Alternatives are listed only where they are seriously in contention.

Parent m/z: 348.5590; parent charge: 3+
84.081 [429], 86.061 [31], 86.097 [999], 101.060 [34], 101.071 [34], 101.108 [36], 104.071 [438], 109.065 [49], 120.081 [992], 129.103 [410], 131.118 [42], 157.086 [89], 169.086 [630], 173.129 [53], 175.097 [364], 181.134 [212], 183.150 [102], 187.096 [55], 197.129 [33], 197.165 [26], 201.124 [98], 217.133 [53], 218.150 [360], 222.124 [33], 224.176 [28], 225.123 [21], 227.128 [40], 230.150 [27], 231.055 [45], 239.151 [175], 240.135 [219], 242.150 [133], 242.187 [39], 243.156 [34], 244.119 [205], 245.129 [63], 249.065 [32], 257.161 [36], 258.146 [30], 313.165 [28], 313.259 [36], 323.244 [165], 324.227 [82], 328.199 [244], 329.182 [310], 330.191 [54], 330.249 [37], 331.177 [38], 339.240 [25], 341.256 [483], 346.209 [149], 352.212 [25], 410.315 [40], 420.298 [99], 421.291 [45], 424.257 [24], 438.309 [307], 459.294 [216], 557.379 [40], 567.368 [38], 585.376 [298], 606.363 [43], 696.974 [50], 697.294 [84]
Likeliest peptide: KLVPFIQKA (0.99)
Molecular formula: C51H86N12O11; Precursor mass error: +1.2 ppm; Matched intensity: 61%; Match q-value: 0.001; Taxon: Homo sapiens; Order not fixed by the main ion series: K1-L2, K8-A9
Peak identities:
84.081 [429] "imm(K-NH3)", 86.061 [31] "n/a", 86.097 [999] "imm(L/I)", 101.060 [34] "n/a", 101.071 [34] "imm(Q)", 101.108 [36] "a1", 104.071 [438] "n/a", 109.065 [49] "n/a", 120.081 [992] "imm(F)", 129.103 [410] "n/a", 131.118 [42] "n/a", 157.086 [89] "n/a", 169.086 [630] "n/a", 173.129 [53] "n/a", 175.097 [364] "n/a", 181.134 [212] "n/a", 183.150 [102] "n/a", 187.096 [55] "n/a", 197.129 [33] "VP internal", 197.165 [26] "n/a", 201.124 [98] "y2-NH3", 217.133 [53] "PF-CO internal", 218.150 [360] "y2", 222.124 [33] "n/a", 224.176 [28] "b2-H2O", 225.123 [21] "n/a", 227.128 [40] "n/a", 230.150 [27] "y4++", 231.055 [45] "n/a", 239.151 [175] "n/a", 240.135 [219] "n/a", 242.150 [133] "IQ internal", 242.187 [39] "b2", 243.156 [34] "n/a", 244.119 [205] "n/a", 245.129 [63] "PF internal", 249.065 [32] "n/a", 257.161 [36] "QK internal", 258.146 [30] "n/a", 313.165 [28] "n/a", 313.259 [36] "a3", 323.244 [165] "b3-H2O", 324.227 [82] "b3-NH3", 328.199 [244] "y3-H2O", 329.182 [310] "y3-NH3", 330.191 [54] "n/a", 330.249 [37] "n/a", 331.177 [38] "n/a", 339.240 [25] "n/a", 341.256 [483] "b3", 346.209 [149] "y3", 352.212 [25] "y6++", 410.315 [40] "a4", 420.298 [99] "b4-H2O", 421.291 [45] "n/a", 424.257 [24] "n/a", 438.309 [307] "b4", 459.294 [216] "y4", 557.379 [40] "a5", 567.368 [38] "b5-H2O", 585.376 [298] "b5", 606.363 [43] "y5", 696.974 [50] "n/a", 697.294 [84] "n/a"

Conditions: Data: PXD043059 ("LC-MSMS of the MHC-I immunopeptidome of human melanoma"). The biological material was derived from Homo sapiens. Conditions of this sample: extract: MHC class I immunoprecipitated peptides. Which protease was used? None; the peptides were measured undigested. Acquisition was done on orbitrap.